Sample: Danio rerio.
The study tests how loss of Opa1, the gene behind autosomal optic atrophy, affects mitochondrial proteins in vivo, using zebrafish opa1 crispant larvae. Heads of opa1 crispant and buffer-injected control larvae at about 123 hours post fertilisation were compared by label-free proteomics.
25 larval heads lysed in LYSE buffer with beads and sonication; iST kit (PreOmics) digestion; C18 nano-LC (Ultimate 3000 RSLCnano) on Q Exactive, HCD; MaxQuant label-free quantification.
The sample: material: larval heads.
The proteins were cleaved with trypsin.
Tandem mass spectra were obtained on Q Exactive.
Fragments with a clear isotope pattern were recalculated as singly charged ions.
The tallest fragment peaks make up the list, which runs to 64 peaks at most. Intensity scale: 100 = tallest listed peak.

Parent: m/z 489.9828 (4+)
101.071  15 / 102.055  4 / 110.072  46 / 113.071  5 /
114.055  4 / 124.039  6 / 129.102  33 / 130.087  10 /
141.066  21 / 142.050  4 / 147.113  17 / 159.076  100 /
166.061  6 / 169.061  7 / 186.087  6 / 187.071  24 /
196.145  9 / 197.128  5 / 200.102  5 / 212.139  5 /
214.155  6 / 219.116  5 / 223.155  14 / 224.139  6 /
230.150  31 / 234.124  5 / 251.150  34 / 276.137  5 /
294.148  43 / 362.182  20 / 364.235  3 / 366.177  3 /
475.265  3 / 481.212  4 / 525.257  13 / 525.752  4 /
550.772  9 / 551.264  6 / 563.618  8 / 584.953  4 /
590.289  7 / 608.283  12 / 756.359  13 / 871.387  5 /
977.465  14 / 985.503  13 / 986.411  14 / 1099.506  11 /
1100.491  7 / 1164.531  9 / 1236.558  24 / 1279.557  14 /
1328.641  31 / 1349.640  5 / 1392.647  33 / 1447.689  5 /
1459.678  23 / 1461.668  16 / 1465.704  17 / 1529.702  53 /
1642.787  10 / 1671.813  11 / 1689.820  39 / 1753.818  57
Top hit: DAQLHLDDAVRGQEDM[Oxidation]K - 0.99
Modifications: oxidation on M16; Theoretical neutral mass: 1955.9007 Da; Precursor error: +0.7 ppm; Intensity explained: 65%; Bonds covered: 9 of 16; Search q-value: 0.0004; Neutral mass: 1955.902 Da; Order not fixed by the main ion series: D1-A2, A9-D15
Fragment ions: imm Q at 101.071; imm E at 102.055; imm H at 110.072; y1-H2O at 129.102; y1-NH3 at 130.087; y1 at 147.113; a2 at 159.076; b2-H2O at 169.061; internal GQ at 186.087; b2 at 187.071; internal AQ at 200.102; internal LH-CO at 223.155; y2-CH4SO at 230.150; internal LH at 251.150; y2-H2O at 276.137; y2 at 294.148; internal LHL at 364.235; internal HLD at 366.177; y9^2 at 525.257; y9-CH4SO at 985.503; y10 at 1164.531; y11 at 1279.557; y12-CH4SO at 1328.641; y12 at 1392.647; y13-CH4SO at 1465.704; y13 at 1529.702; y14 at 1642.787; y15-NH3 at 1753.818